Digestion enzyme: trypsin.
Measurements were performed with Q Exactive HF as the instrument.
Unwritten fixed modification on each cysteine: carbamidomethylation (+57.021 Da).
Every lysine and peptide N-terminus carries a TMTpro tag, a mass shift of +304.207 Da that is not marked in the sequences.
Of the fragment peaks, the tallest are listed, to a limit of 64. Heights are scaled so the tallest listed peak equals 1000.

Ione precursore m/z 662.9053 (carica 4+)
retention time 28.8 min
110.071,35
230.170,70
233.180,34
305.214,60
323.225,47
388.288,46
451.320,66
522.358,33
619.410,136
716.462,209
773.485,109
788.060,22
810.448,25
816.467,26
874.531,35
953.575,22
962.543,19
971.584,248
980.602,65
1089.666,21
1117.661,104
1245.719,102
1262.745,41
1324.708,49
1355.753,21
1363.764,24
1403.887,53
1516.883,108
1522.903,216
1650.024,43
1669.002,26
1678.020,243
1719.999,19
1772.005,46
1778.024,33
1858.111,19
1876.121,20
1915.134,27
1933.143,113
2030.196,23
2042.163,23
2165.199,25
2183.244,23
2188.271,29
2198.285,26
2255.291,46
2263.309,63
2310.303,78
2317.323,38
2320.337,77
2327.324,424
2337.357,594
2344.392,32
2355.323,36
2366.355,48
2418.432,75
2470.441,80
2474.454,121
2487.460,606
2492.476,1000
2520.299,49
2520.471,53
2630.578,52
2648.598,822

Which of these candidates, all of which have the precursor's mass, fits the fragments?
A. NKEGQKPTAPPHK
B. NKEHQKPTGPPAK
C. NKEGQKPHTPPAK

Candidate B. Matched b and y ions per candidate: 4 for A, 17 for B and 9 for C.

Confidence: near certain
Fragment matches:
imm. H	110.071
intact tag	305.214
y1	451.320
y2	522.358
y3	619.410
y4	716.462
y5	773.485
y6	874.531
y7-18	953.575
y7	971.584
b3	980.602
a4	1089.666
b4	1117.661
b5	1245.719
y8	1403.887
a6	1650.024
y10	1669.002
b6	1678.020
b8-18	1858.111
b8	1876.121
b9-18	1915.134
b9	1933.143
b10	2030.196
b12	2198.285
precursor	2648.598